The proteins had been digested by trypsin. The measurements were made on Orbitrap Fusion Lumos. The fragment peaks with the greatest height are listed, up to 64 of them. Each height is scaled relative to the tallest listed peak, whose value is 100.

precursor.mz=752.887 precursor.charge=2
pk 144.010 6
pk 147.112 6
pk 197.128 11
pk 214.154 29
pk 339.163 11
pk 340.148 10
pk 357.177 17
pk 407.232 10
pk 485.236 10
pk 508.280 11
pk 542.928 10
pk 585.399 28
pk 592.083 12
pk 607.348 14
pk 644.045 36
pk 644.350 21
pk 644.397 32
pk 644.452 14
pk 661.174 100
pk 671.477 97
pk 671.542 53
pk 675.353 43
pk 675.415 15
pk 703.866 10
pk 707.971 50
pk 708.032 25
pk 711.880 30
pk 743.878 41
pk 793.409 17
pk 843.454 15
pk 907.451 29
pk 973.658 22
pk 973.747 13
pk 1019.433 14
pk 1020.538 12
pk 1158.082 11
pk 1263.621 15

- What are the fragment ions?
  147.11 y(1)
407.23 y(3)
508.28 y(4)
607.35 y(5)
793.41 y(7)
907.45 y(8)
1020.54 y(9)
1263.62 y(11)
357.18 b(3)
485.24 b(4)
843.45 y(8)-CH4SO
339.16 b(3)-H2O
340.15 b(3)-NH3
214.15 a(2)
743.88 precursor-H2O²⁺

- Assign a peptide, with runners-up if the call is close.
  QLDQLNGEVTM[Oxidation]LK (99%)

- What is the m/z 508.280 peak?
  The signal at m/z 508.280 corresponds to y(4), namely the last 4 residues (TMLK), charge 1+.

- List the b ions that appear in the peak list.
  b3 and b4.